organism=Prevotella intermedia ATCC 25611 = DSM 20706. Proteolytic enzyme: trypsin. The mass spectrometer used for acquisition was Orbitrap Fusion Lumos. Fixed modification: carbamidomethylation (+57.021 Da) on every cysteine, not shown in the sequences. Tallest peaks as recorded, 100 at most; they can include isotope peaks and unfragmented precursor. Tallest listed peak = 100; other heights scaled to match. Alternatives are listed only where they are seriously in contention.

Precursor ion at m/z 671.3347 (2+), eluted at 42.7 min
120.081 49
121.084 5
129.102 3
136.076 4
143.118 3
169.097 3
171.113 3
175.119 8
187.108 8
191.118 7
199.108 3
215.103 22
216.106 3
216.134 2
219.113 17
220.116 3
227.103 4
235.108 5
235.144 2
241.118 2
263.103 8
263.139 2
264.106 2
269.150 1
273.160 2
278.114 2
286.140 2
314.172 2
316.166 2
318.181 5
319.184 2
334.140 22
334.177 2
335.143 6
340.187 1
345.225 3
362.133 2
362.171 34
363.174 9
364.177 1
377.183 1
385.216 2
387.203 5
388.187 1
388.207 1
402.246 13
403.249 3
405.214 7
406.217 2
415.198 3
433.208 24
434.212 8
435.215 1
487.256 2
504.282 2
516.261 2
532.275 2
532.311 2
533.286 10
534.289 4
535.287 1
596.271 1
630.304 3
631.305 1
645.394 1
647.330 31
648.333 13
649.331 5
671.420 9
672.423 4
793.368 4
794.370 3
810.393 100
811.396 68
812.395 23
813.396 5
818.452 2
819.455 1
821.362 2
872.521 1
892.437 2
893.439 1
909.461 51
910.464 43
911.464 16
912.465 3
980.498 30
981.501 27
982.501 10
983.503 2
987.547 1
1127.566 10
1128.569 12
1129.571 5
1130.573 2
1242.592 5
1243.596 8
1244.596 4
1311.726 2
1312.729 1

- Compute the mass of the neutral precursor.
  The calculation (m/z − 1.00728) × 2 returns 1340.655 Da.

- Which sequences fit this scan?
  1. VDFAVYNMGGIR (very high, 99%)

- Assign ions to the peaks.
  810.393 [y7+]; 811.396 [y7+ isotope]; 909.461 [y8+]; 120.081 [F immonium]; 910.464 [y8+ isotope]; 362.171 [b3+]; 647.330 [y6+]; 980.498 [y9+]; 981.501 [y9+ isotope]; 433.208 [b4+]; 812.395 [y7+ 2nd isotope]; 215.103 [b2+]; 334.140 [int DFA]; 219.113 [int FA]; 911.464 [y8+ 2nd isotope]; 648.333 [y6+ isotope]; 402.246 [y4+]; 1128.569 [y10+ isotope]; 533.286 [y5+]; 982.501 [y9+ 2nd isotope]; 1127.566 [y10+]; 363.174 [b3+ isotope]; 187.108 [a2+]; 263.103 [int DF]; 434.212 [b4+ isotope]; 175.119 [y1+]; 191.118 [int FA-CO]; 405.214 [a4+]; 335.143 [int DFA isotope]; 318.181 [int FAV]; 649.331 [y6+ 2nd isotope]; 121.084 [F immonium isotope]; 235.108 [int DF-CO]; 1242.592 [y11+]; 1129.571 [y10+ 2nd isotope]; 813.396 [y7+ 3rd isotope]; 534.289 [y5+ isotope]; 793.368 [y7-NH3+]; 136.076 [Y immonium]; 143.118 [int AV-CO]; 345.225 [y3+]; 403.249 [y4+ isotope]; 630.304 [y6-NH3+]; 171.113 [int AV]; 912.465 [y8+ 3rd isotope]; 220.116 [int FA isotope]; 216.106 [b2+ isotope]; 794.370 [y7-NH3+ isotope]; 415.198 [b4-H2O+]; 235.144 [int VY-CO]; 983.503 [y9+ 3rd isotope]; 278.114 [int YN]; 406.217 [a4+ isotope]; 385.216 [y4-NH3+]; 334.177 [a3+]; 504.282 [a5+]; 532.275 [b5+]; 516.261 [y5-NH3+]; 264.106 [int DF isotope]; 319.184 [int FAV isotope]; 263.139 [int VY]; 1130.573 [y10+ 3rd isotope]; 892.437 [y8-NH3+]; 377.183 [int VYN]; 631.305 [y6-NH3+ isotope]; 893.439 [y8-NH3+ isotope]; 435.215 [b4+ 2nd isotope]; 535.287 [y5+ 2nd isotope]; 364.177 [b3+ 2nd isotope]

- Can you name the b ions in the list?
  b2, b3, b4 and b5.